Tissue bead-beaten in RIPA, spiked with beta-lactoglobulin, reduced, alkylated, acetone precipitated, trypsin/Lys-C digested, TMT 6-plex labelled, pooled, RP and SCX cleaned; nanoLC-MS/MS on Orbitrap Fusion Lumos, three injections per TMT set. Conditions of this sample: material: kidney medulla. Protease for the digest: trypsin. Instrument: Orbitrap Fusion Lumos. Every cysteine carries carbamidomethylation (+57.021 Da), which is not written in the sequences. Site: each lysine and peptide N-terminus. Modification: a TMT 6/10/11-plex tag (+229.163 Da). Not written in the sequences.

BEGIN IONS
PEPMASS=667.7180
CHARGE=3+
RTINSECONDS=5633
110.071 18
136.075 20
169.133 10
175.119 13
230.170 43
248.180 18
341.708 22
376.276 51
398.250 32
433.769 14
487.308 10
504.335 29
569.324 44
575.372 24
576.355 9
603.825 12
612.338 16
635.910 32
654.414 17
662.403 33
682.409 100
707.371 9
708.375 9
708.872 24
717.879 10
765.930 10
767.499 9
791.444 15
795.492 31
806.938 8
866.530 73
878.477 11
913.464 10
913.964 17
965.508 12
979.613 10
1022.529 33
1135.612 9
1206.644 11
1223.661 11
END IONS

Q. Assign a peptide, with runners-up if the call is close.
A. AGPNLIAIGSSESAQK (99%)

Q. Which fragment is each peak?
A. 376.276 [y1], 504.335 [y2], 575.372 [y3], 662.403 [y4], 791.444 [y5], 878.477 [y6], 965.508 [y7], 1022.529 [y8], 1135.612 [y9], 1206.644 [y10], 603.825 [y10++], 569.324 [b4], 682.409 [b5], 795.492 [b6], 866.530 [b7], 979.613 [b8], 487.308 [y2-NH3], 654.414 [a5], 767.499 [a6], 230.170 [cleaved tag]

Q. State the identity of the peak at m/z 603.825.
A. The ion y10++ gives the peak at m/z 603.825; it corresponds to the last 10 residues (AIGSSESAQK), charge 2+.

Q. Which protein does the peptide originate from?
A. Dimethylargininase (DDAH1, A0ABI7YPM5), residues 181 to 196.

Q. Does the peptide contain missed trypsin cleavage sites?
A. The peptide contains none.